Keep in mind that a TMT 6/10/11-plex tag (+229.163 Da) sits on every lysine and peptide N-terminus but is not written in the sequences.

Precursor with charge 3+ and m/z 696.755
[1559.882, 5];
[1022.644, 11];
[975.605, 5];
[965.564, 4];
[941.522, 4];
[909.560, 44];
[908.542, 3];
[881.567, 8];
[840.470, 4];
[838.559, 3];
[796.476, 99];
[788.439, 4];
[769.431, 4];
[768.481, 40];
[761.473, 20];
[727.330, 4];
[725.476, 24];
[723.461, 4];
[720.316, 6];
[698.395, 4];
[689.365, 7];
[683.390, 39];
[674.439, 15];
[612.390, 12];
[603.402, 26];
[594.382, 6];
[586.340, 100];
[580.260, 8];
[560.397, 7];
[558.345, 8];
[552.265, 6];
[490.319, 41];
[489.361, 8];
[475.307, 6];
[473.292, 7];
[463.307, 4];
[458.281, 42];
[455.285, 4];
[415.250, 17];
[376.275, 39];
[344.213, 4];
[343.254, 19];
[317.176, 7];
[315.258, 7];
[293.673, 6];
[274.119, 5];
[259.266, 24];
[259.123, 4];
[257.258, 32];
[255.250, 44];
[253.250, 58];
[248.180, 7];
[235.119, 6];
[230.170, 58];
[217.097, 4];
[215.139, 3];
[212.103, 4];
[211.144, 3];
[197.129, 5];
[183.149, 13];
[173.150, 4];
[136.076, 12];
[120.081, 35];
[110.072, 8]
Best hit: LDQPIILTGFSALNK (99%)
Explained intensity: 64% | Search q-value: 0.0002 | Protein's organism: Pisum sativum | Order not shown by the fragments: none
Peaks accounted for: y1 at 376.275, y2 at 490.319, y3 at 603.402, y4 at 674.439, y5 at 761.473, y6 at 908.542, y7 at 965.564, b1 at 343.254, b2 at 458.281, b3 at 586.340, b4 at 683.390, b5 at 796.476, b6 at 909.560, b7 at 1022.644, y2-NH3 at 473.292, a1 at 315.258, a3 at 558.345, a5 at 768.481, a6 at 881.567, int. PI-CO at 183.149, int. LT-H2O at 197.129, int. PI at 211.144, int. LT at 215.139, Imm-F at 120.081, intact tag at 230.170

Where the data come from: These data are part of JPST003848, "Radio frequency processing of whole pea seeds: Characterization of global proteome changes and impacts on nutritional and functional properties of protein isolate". Source species: Lathyrus oleraceus subsp. oleraceus. Experimental condition: material: seed protein isolate. Protein digestion was performed with trypsin. The instrument in this experiment was Q Exactive.